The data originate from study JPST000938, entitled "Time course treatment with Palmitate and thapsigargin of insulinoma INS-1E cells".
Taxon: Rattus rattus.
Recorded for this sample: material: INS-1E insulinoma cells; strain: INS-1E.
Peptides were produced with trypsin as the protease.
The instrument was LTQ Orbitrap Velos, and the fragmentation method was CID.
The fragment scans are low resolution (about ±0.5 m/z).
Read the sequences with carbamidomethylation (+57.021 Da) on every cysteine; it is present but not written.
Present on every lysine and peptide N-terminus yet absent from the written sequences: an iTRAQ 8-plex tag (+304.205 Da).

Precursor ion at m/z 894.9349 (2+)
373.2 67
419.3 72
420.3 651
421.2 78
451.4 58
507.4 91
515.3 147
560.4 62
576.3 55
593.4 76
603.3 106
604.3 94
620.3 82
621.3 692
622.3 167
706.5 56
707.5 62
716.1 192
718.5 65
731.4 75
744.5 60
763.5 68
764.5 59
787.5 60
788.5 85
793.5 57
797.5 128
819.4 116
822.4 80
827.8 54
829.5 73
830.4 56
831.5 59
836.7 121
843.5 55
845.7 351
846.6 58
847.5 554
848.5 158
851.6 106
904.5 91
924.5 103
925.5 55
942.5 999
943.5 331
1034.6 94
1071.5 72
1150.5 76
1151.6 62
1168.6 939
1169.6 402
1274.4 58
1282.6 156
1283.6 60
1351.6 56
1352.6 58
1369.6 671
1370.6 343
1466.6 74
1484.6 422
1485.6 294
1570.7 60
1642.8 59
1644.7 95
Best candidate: DSNPEGPGSERGPSV
Probability: 0.99
Alternative assignments: -
Molecular formula: C66[13C]7H117N22[15N]O29
Matched intensity: 72%
Cleavages seen: 11 of 14
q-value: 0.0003
Order taken from the database: S9-E10, G12-S14
Fragment annotation:
y5 515.3
y7 731.4
y8 788.5
y10 942.5
y11 1071.5
y12 1168.6
y13 1282.6
y14 1369.6
b1 420.3
b2 507.4
b3 621.3
b4 718.5
b5 847.5
b6 904.5
b10 1274.4
b11 2+ 716.1
b14 2+ 836.7
y10-H2O 924.5
y12-H2O 1150.5
y14-H2O 1351.6
y14-NH3 1352.6
b3-H2O 603.3
b5-H2O 829.5
a3 593.4
a5 819.4
b1 13C 421.2
b3 13C 622.3
b5 13C 848.5
y10 13C 943.5
y12 13C 1169.6
y13 13C 1283.6
y14 13C 1370.6